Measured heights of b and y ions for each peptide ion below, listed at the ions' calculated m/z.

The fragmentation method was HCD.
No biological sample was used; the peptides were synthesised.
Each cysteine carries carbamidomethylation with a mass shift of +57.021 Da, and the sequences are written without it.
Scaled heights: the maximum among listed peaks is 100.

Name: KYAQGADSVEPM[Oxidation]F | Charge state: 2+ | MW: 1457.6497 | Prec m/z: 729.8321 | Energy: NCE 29
ProductMz    RA [%]       label
======================================
166.086      1            y1+
292.166      1            b2+
313.122      13           y2+
363.203      1            b3+
410.174      100          y3+
491.261      2            b4+
525.249      1            b10++
539.217      2            y4+
548.283      1            b5+
573.775      2            b11++
619.320      3            b6+
638.285      1            y5+
647.293      1            b12++
734.347      4            b7+
821.379      2            b8+
920.447      10           b9+
968.403      1            y9+
1049.490     53           b10+
1146.543     1            b11+
1293.578     1            b12+
END

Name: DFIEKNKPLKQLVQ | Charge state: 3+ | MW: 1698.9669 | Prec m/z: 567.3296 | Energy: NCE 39
ProductMz    RA [%]       label
======================================
147.076      100          y1+
246.145      15           y2+
263.103      54           b2+
308.195      1            y5++
359.229      1            y3+
376.187      9            b3+
413.263      1            y7++
477.311      1            y8++
486.761      1            b8++
487.287      1            y4+
505.229      2            b4+
543.303      1            b9++
598.380      1            y10++
607.351      2            b10++
615.382      2            y5+
633.324      1            b5+
671.380      2            b11++
727.922      3            b12++
747.367      2            b6+
825.519      4            y7+
875.462      1            b7+
953.614      1            y8+
1067.657     1            y9+
1085.599     1            b9+
END

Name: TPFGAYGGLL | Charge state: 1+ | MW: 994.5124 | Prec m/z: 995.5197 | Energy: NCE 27
ProductMz    RA [%]       label
======================================
132.102      1            y1+
199.108      10           b2+
245.186      3            y2+
302.207      2            y3+
346.176      11           b3+
359.229      4            y4+
403.198      25           b4+
474.235      100          b5+
522.292      20           y5+
593.329      5            y6+
637.298      73           b6+
650.351      16           y7+
694.320      22           b7+
751.341      47           b8+
797.419      16           y8+
864.425      91           b9+
894.472      34           y9+
END

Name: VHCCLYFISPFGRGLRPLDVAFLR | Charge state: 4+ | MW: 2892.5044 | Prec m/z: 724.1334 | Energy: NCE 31
ProductMz    RA [%]       label
======================================
175.119      7            y1+
237.135      65           b2+
397.165      13           b3+
465.774      1            y8++
557.196      2            b4+
572.002      2            y15+++
601.013      5            y16+++
605.377      8            y5+
638.707      4            y17+++
670.280      2            b5+
687.730      5            y18+++
725.377      15           b18+++
742.084      12           y19+++
763.719      3            b19+++
779.779      8            y20+++
833.123      27           y21+++
869.443      3            b22+++
886.466      100          y22+++
901.015      2            y16++
930.541      3            y8+
980.412      2            b7+
END

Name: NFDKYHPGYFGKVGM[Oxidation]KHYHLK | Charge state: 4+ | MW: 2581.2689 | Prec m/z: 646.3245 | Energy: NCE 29
ProductMz    RA [%]       label
======================================
147.113      37           y1+
233.131      6            y5+++
260.197      15           y2+
262.119      19           b2+
377.146      7            b3+
397.256      9            y3+
403.185      8            b6++
560.319      8            y4+
561.754      7            b9++
564.803      6            y9++
593.312      100          y15+++
638.998      7            y16+++
657.361      9            y11++
697.378      18           y5+
730.895      16           y12++
736.051      14           y18+++
774.393      34           y19+++
777.380      16           b13++
805.363      43           b6+
812.427      15           y13++
823.416      17           y20+++
840.938      21           y14++
889.464      66           y15++
END

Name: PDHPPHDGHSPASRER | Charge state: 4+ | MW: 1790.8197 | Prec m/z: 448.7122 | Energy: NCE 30
ProductMz    RA [%]       label
======================================
175.119      6            y1+
213.087      3            b2+
350.146      15           b3+
358.196      5            y6++
371.179      4            y10+++
401.712      19           y7++
416.866      37           y11+++
447.199      4            b4+
449.217      74           y12+++
470.241      4            y8++
481.568      100          y13+++
498.752      46           y9++
527.254      7            y14+++
556.266      38           y10++
565.596      12           y15+++
624.795      20           y11++
673.321      36           y12++
721.848      34           y13++
END

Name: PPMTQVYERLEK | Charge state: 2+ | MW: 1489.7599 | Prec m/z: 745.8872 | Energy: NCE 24
ProductMz    RA [%]       label
======================================
147.113      7            y1+
276.155      5            y2+
326.153      6            b3+
545.341      6            y4+
648.834      22           y10++
672.834      51           b11++
697.361      100          y11++
837.446      20           y6+
936.515      9            y7+
946.434      9            b8+
1165.621     7            y9+
END

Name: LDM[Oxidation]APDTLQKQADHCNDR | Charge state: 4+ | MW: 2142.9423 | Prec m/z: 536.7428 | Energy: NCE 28
ProductMz    RA [%]       label
======================================
175.119      13           y1+
229.118      22           b2+
351.143      10           y5++
376.154      12           b3+
404.189      3            y3+
447.191      7            b4+
495.900      30           y12+++
508.204      4            y8++
564.219      11           y4+
565.282      10           b10++
566.594      100          y14+++
572.252      12           y9++
590.273      66           y15+++
636.281      15           y10++
639.284      40           y16+++
677.627      42           y17+++
692.823      8            y11++
701.278      9            y5+
743.347      13           y12++
800.860      12           y13++
816.305      3            y6+
849.387      82           y14++
884.905      20           y15++
1015.401     3            y8+
END

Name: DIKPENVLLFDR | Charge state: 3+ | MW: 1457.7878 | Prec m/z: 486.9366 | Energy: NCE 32
ProductMz    RA [%]       label
======================================
175.119      27           y1+
219.111      1            y3++
229.118      4            b2+
275.653      2            y4++
290.146      6            y2+
332.195      1            y5++
349.179      3            b6++
357.213      2            b3+
398.714      1            b7++
437.214      50           y3+
550.298      100          y4+
551.798      1            y9++
583.309      6            b5+
615.846      3            y10++
663.382      45           y5+
697.352      35           b6+
762.451      2            y6+
796.420      23           b7+
876.494      1            y7+
909.504      3            b8+
1005.536     1            y8+
1102.589     1            y9+
END

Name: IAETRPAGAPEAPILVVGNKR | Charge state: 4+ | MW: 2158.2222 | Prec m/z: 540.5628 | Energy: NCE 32
ProductMz    RA [%]       label
======================================
175.119      10           y1+
185.128      44           b2+
237.643      1            y4++
287.177      13           y5++
303.214      2            y2+
314.171      3            b3+
332.550      1            y9+++
336.711      12           y6++
370.208      1            b7++
393.253      20           y7++
398.719      2            b8++
417.257      5            y3+
431.594      31           y12+++
434.238      5            b9++
449.795      3            y8++
474.278      55           y4+
474.281      55           y14+++
482.764      1            b10++
498.322      89           y9++
533.840      26           y10++
547.285      11           b11++
571.320      4            b5+
573.347      74           y5+
582.344      4            y17+++
582.804      19           b12++
598.362      5            y11++
616.027      23           y18+++
631.330      18           b13++
646.888      29           y12++
659.041      74           y19+++
672.415      70           y6+
682.720      100          y20+++
687.872      16           b14++
710.917      2            y14++
739.410      1            b7+
744.414      2            b15++
785.499      53           y7+
794.962      3            y16++
796.431      6            b8+
867.468      18           b9+
898.583      11           y8+
995.636      34           y9+
1066.673     4            y10+
1093.564     1            b11+
1164.601     4            b12+
1195.716     1            y11+
1261.654     4            b13+
1374.738     2            b14+
END

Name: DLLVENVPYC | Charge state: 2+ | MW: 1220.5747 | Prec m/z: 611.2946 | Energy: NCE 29
ProductMz    RA [%]       label
======================================
179.048      46           y1+
229.118      29           b2+
342.112      17           y2+
342.202      30           b3+
439.165      100          y3+
441.271      9            b4+
538.233      7            y4+
570.313      4            b5+
684.356      7            b6+
781.319      1            y6+
783.425      13           b7+
880.477      1            b8+
1043.541     1            b9+
END